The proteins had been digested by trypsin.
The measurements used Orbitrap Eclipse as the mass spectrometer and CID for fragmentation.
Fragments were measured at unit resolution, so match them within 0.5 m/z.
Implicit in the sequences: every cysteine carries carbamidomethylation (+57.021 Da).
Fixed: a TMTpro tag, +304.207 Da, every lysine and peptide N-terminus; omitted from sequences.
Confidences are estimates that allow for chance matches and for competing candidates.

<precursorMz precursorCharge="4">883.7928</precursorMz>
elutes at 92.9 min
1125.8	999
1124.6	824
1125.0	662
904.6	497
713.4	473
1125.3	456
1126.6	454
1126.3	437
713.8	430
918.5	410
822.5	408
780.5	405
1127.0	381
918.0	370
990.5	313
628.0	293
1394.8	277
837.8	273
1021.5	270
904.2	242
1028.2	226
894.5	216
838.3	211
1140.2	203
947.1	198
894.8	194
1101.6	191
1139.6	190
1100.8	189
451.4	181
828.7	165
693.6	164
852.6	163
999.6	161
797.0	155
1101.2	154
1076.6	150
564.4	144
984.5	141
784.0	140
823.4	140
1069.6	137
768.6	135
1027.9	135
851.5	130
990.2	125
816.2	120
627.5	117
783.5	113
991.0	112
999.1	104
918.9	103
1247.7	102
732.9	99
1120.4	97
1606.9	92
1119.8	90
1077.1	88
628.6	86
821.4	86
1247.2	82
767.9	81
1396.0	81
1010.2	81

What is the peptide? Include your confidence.
SLTTDKPLAGIKPLYGLASELK (prob. 99%)

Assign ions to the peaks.
mz,ion
451.4,y1
564.4,y2
628.0,b6²⁺
693.6,y3
713.4,b12³⁺
732.9,b8²⁺
768.6,b9²⁺
780.5,y4
797.0,b10²⁺
822.5,b5
823.4,b5+i
851.5,y5
894.8,b17³⁺
904.6,y17³⁺
918.5,b18³⁺
990.5,b20³⁺
999.6,y13²⁺
1010.2,y20³⁺
1021.5,y7
1028.2,b21³⁺
1069.6,b12²⁺
1140.2,y16²⁺
1394.8,y10

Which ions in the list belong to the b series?
b5, b6, b8, b9, b10, b12, b17, b18, b20 and b21.